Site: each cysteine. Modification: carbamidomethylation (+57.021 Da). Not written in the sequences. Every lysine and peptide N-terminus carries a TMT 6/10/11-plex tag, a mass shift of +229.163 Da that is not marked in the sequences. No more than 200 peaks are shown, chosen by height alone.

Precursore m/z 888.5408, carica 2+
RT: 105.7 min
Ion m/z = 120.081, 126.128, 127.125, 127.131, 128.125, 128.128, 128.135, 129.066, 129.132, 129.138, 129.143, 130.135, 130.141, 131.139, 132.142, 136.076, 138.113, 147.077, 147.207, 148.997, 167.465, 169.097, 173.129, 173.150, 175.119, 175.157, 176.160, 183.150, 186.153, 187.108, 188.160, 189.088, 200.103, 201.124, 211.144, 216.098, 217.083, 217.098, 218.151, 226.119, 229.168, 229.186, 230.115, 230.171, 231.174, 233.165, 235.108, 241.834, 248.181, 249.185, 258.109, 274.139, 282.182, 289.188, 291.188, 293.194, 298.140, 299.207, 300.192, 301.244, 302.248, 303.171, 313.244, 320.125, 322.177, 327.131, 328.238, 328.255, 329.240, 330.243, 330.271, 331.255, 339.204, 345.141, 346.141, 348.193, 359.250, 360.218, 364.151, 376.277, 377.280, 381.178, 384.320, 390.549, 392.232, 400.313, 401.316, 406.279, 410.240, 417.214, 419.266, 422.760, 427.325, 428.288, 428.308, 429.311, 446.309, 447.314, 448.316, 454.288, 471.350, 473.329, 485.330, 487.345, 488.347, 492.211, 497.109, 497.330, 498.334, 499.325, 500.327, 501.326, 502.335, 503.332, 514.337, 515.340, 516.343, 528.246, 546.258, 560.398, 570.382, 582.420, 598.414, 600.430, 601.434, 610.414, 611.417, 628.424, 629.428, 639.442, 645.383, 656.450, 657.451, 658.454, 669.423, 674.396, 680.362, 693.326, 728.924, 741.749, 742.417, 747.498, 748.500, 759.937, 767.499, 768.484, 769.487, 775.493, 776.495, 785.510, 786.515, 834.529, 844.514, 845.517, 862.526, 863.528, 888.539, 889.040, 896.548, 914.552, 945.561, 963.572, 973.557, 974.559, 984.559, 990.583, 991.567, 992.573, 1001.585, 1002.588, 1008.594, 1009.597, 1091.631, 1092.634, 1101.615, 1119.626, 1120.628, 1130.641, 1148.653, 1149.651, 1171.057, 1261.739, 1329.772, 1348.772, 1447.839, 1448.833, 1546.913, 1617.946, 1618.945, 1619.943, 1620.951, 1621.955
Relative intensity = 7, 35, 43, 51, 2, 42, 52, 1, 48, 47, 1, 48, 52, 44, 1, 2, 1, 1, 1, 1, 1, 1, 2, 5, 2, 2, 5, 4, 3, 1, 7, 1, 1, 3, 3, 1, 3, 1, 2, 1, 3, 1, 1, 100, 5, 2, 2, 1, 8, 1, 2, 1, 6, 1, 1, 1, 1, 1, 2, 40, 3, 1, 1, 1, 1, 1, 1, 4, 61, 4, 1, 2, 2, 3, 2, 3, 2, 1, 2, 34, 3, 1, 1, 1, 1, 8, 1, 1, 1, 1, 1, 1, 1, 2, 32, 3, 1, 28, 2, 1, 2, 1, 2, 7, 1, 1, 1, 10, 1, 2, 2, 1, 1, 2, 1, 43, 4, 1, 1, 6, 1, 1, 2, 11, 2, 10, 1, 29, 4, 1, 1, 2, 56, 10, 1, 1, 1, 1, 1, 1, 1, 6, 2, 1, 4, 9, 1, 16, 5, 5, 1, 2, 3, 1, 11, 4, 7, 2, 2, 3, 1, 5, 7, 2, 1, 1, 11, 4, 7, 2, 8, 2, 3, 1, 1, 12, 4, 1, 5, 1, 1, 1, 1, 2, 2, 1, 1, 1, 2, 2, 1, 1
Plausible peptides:
  VVSLFSEQPLAK	near certain, 99%
Modifications: only the fixed ones
Formula: C77[13C]8H140N16[15N]2O22
Monoisotopic mass: 1775.0599 Da
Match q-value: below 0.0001
Protein: Small ribosomal subunit protein mS33 (Mrps33, Q9D2R8)
Species: Mus musculus
Order not fixed by the main ion series: none
Interpreted peaks:
ion	m/z
imm F	120.081
tag reporter	126.128
tag reporter	127.125
tag reporter	127.131
tag reporter	128.125
tag reporter	128.128
tag reporter	128.135
tag reporter	129.132
tag reporter	129.138
tag reporter	129.143
tag reporter	130.135
tag reporter	130.141
tag reporter	131.139
tag reporter 13C	132.142
int VS-H2O	169.097
int SL-CO	173.129
int PL-CO	183.150
int VS	187.108
int SE-CO	189.088
int SL	201.124
int PL	211.144
int SE	217.083
int FS-H2O	217.098
int QP	226.119
int EQ-CO	230.115
whole tag	230.171
whole tag 13C	231.174
int FS	235.108
int EQ	258.109
int PLA	282.182
int VSL	300.192
a1	301.244
a1 13C	302.248
int SEQ-H2O	327.131
b1	329.240
b1 13C	330.243
int QPL	339.204
int SEQ	345.141
int FSE-H2O	346.141
int SLF	348.193
y1-NH3	359.250
int FSE	364.151
y1	376.277
y1 13C	377.280
a2	400.313
a2 13C	401.316
int QPLA	410.240
b2	428.308
b2 13C	429.311
y2	447.314
y2 13C	448.316
a3	487.345
a3 13C	488.347
int FSEQ	492.211
b3-H2O	497.330
b3-H2O 13C	498.334
b3	515.340
b3 13C	516.343
y3	560.398
a4	600.430
a4 13C	601.434
b4-H2O	610.414
b4-H2O 13C	611.417
b4	628.424
b4 13C	629.428
y4-H2O	639.442
y4	657.451
y4 13C	658.454
a5	747.498
a5 13C	748.500
y5-NH3	768.484
y5-NH3 13C	769.487
b5	775.493
b5 13C	776.495
y5	785.510
y5 13C	786.515
a6	834.529
b6-H2O	844.514
b6-H2O 13C	845.517
b6	862.526
b6 13C	863.528
precursor++	888.539
precursor++ 13C	889.040
y6-H2O	896.548
y6	914.552
a7	963.572
b7-H2O	973.557
b7-H2O 13C	974.559
y7-NH3	984.559
b7	991.567
b7 13C	992.573
y7	1001.585
y7 13C	1002.588
a8	1091.631
a8 13C	1092.634
b8-H2O	1101.615
b8	1119.626
b8 13C	1120.628
y8-H2O	1130.641
y8	1148.653
y8 13C	1149.651
y9	1261.739
b10	1329.772
y10	1348.772
y11	1447.839
y11 13C	1448.833

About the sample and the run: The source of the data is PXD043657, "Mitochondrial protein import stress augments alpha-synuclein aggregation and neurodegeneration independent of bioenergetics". Organism(s): Mus musculus. Sample conditions: material: spinal cord, Triton X-100 insoluble fraction; extract: 0.5% Triton X-100 insoluble fraction. Enzyme used for proteolysis: trypsin. Mass spectrometer used: Orbitrap Fusion Lumos.